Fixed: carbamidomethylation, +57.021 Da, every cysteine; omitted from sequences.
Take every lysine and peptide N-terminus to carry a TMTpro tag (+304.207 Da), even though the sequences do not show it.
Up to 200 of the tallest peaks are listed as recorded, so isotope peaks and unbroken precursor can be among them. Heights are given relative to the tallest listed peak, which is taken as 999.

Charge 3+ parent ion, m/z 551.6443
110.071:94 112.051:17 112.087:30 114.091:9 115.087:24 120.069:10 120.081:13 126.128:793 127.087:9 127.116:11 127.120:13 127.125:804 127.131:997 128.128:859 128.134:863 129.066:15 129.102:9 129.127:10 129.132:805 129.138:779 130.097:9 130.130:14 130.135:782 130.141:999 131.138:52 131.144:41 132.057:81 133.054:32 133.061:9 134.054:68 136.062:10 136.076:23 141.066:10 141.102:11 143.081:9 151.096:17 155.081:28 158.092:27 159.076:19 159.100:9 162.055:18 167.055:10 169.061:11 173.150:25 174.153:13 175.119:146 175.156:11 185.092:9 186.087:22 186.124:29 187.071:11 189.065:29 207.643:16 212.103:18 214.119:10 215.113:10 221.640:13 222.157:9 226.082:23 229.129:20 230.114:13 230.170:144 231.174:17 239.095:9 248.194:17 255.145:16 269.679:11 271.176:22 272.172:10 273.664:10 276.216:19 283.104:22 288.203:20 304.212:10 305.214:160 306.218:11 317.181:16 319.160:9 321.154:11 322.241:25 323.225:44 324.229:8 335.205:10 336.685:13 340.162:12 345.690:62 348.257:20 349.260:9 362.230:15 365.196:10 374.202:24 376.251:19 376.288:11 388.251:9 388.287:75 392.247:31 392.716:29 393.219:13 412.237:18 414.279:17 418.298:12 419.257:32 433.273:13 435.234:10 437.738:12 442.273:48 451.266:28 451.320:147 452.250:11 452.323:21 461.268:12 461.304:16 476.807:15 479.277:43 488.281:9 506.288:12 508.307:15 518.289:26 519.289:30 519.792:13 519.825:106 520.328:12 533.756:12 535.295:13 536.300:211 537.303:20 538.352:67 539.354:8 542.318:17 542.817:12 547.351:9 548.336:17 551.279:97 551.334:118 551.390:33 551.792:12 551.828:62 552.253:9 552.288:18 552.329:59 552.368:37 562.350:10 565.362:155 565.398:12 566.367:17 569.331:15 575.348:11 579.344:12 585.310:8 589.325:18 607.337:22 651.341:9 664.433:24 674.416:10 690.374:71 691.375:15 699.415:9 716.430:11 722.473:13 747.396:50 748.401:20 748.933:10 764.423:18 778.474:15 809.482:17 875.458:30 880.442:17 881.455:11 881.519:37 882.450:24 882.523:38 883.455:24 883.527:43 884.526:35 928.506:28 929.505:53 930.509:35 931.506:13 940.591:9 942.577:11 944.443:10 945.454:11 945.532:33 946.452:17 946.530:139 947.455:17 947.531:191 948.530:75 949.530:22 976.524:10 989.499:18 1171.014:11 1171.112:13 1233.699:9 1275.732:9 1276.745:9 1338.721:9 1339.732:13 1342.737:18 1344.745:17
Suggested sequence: SSGPGGQNVNK (confident)
Modified residues: only the fixed ones; Chemical formula: C57[13C]14H119N17[15N]4O23; Bonds covered: 9 of 10; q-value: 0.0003; From protein: Large ribosomal subunit protein mL62 (MRPL58, Q14197); Protein's organism: Homo sapiens; Measured neutral mass: 1651.911 Da
Fragment ions: reporter at 130.141, reporter at 127.131, reporter at 128.134, reporter at 128.128, reporter at 129.132, reporter at 127.125, reporter at 126.128, reporter at 130.135, reporter at 129.138, b3 at 536.300, intact tag at 305.214, y2 at 565.362, y1 at 451.320, y6-NH3 at 946.530, b5 at 690.374, reporter at 131.138, b6 at 747.396, b2 at 479.277, reporter at 131.144, b1 at 392.247, b7 at 875.458, b3-H2O at 518.289, y3 at 664.433, y1 iso1 at 452.323, b6 iso1 at 748.401, b3 iso1 at 537.303, int. GPG at 212.103, b8 at 989.499, y2 iso1 at 566.367, y2-NH3 at 548.336, y4 at 778.474, b5 iso1 at 691.375, a3 at 508.307, reporter at 130.130, reporter at 127.120, int. PGGQ at 340.162, b2-H2O at 461.268, intact tag iso1 at 306.218, reporter at 129.127, y2-H2O at 547.351

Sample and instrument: Source organism: Homo sapiens. Digestion protease: trypsin. The spectra come from Orbitrap Exploris 480, and fragmentation was by HCD.